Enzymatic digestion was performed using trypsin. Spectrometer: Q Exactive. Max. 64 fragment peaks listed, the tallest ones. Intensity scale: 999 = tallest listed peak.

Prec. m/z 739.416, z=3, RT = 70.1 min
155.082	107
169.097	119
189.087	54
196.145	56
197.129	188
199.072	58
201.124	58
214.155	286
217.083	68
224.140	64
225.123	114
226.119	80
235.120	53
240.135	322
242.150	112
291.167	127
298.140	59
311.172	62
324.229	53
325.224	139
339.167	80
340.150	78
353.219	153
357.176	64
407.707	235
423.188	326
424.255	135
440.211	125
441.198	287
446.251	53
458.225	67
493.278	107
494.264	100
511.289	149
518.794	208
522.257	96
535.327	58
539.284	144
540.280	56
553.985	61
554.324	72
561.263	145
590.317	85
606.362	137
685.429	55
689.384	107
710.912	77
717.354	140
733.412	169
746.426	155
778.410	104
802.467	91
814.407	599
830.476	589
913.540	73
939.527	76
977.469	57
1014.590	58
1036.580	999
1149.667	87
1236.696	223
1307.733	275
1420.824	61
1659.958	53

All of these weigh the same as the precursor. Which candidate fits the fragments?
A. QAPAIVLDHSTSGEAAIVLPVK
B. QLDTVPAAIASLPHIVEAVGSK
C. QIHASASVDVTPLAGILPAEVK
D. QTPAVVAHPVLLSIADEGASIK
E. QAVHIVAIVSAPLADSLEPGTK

B; QLDTVPAAIASLPHIVEAVGSK.

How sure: firm
Matched peaks:
- y3 +GSK, 291.167
- y6 +EAV, 590.317
- y7 +V, 689.384
- y8 +I, 802.467
- y9 +H, 939.527
- y10 +P, 1036.580
- y10++, 518.794
- y11 +L, 1149.667
- y12 +S, 1236.696
- y13 +A, 1307.733
- y14 +I, 1420.824
- y14++, 710.912
- y15++ +A, 746.426
- y17 +PA, 1659.958
- y17++, 830.476
- b2 +QL, 242.150
- b3 +D, 357.176
- b4 +T, 458.225
- b2-H2O, 224.140
- b2-NH3, 225.123
- b3-H2O, 339.167
- b3-NH3, 340.150
- b4-H2O, 440.211
- b4-NH3, 441.198
- b5-H2O, 539.284
- b8-H2O, 778.410
- a2, 214.155
- p-H2O+++, 733.412
- int. PA, 169.097
- int. DT-CO, 189.087
- int. VP, 197.129
- int. DT-H2O, 199.072
- int. TV, 201.124
- int. DT, 217.083
- int. PH, 235.120
- int. PAA, 240.135
- int. PAAI, 353.219
- int. PAAIA, 424.255
- int. PAAIAS, 511.289
- b5-H2O iso1, 540.280
Another precursor seems to contribute: LPIITFIDTPGAYPGVGAEER (3+, m/z 739.39): b3 324.229, y5 561.263, b6 685.429, y7 717.354, y8 814.407, b8 913.540, y9 977.469, b9 1014.590